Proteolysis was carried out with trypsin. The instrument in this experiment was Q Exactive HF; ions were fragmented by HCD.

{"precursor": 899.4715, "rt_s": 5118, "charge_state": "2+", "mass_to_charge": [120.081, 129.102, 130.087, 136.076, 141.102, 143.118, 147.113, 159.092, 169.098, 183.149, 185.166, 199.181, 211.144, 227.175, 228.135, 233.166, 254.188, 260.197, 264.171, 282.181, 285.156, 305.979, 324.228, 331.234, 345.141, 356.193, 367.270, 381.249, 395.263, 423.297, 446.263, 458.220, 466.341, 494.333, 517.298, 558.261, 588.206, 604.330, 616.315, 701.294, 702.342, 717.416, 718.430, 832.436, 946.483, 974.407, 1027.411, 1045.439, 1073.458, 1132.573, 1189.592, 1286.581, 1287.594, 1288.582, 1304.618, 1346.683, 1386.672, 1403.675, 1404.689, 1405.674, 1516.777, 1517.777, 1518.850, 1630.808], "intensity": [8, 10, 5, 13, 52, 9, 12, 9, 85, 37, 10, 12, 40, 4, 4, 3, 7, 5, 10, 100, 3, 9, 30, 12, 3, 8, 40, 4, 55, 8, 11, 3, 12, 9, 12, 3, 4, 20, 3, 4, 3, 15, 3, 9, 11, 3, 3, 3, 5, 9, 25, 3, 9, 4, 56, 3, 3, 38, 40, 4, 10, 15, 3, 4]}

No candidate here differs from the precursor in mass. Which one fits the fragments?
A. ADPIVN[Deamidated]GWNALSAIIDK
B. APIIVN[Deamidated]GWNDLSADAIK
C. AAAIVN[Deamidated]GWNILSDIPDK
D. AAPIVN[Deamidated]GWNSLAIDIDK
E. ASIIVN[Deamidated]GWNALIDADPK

Answer: B

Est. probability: 99%
Interpreted peaks: b3 282.181, b2 169.098, y12 1304.618, b4 395.263, a2 141.102, a4 367.270, y13 M+1 1404.689, internal PI 211.144, y13 1403.675, internal PI-CO 183.149, internal PII 324.228, y11 1189.592, y6 604.330, y7 717.416, y14 M+1 1517.777, y5 517.298, y3 331.234, internal II-CO 199.181, y1 147.113, a5 466.341, y9 946.483, y4 446.263, y14 1516.777, b3-H2O 264.171, y1-H2O 129.102, y10 1132.573, b5 494.333, y12-NH3 1287.594, y8 832.436, imm. W 159.092, internal PIIV 423.297, a3 254.188, y1-NH3 130.087, y2 260.197, internal II 227.175, internal SADA 345.141, y12-H2O 1286.581, y13-NH3 1386.672, y13²⁺ 702.342